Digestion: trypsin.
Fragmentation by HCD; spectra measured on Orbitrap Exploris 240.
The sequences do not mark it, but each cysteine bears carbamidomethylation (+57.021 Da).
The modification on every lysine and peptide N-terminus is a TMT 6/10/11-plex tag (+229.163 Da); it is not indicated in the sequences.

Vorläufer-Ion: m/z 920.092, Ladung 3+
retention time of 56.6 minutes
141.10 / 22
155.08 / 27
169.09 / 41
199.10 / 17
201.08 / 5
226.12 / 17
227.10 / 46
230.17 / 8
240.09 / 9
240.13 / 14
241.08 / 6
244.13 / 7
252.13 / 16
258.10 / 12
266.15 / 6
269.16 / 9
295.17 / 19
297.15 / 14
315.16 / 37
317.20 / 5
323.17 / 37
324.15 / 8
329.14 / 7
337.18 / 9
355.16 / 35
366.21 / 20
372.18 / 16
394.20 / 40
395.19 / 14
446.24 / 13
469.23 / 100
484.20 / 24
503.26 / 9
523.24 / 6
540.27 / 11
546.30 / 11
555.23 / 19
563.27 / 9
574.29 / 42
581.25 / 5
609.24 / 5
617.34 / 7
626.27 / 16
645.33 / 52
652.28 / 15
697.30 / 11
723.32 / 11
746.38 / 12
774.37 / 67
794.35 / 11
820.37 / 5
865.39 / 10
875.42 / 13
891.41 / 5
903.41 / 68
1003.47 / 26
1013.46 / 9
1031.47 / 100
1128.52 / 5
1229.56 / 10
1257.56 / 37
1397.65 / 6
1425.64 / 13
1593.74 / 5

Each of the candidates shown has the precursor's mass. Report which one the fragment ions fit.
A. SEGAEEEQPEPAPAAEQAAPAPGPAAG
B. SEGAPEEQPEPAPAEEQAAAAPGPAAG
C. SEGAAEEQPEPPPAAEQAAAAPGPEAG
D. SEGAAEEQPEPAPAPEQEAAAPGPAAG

The peptide is SEGAAEEQPEPAPAPEQEAAAPGPAAG (D).

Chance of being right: 99%
Assignments:
mz,ion
141.10,internal PA-CO
155.08,internal PG
169.09,internal PA
199.10,internal PE-CO
201.08,internal AE
226.12,internal QP
227.10,internal PE
230.17,intact tag
240.09,internal EQ-H2O
240.13,internal APA
252.13,internal PGP
258.10,internal EQ
266.15,internal PAP
297.15,y4-H2O
315.16,y4
317.20,b1
323.17,internal APGP
324.15,internal PEP
329.14,internal QEA
337.18,internal PAPA
355.16,internal EQP
372.18,y5
394.20,internal PGPAA
395.19,internal PEPA
446.24,b2
469.23,y6
484.20,internal EEQP
503.26,b3
523.24,internal PAPEQ
540.27,y7
546.30,a4
555.23,internal PEQEA
563.27,internal PEPAPA
574.29,b4
617.34,a5
626.27,internal PEQEAA
645.33,b5
652.28,internal PAPEQE
746.38,a6
774.37,b6
875.42,a7
903.41,b7
1003.47,a8
1013.46,b8-H2O
1031.47,b8
1128.52,b9
1229.56,a10
1257.56,b10
1397.65,a12
1425.64,b12
1593.74,b14